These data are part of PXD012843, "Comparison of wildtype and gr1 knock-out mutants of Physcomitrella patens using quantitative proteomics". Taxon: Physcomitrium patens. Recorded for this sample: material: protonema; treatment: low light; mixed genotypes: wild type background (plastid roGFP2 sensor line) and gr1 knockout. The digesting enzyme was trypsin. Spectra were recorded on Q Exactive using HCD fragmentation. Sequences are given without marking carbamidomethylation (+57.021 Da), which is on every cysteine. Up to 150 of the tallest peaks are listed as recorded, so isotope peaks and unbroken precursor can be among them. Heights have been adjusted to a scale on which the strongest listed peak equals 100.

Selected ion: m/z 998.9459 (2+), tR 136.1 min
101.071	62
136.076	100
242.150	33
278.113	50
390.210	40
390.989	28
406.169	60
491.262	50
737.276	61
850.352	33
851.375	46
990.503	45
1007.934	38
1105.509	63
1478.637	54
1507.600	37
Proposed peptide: YNQLDEEDLQEETGWK
How sure: 90%
Matched intensity: 75%; Bonds covered: 7 of 15; Precursor neutral mass: 1995.877 Da; Residues the ladder does not order: Y1-N2, D5-E7, L9-E12, G14-K16
Labelled peaks: 136.076 [immonium Y], 1105.509 [y9], 101.071 [immonium Q], 406.169 [b3], 1478.637 [y12], 491.262 [y4], 278.113 [b2], 851.375 [y14-18(2+)], 990.503 [y8], 390.210 [y3], 242.150 [int QL]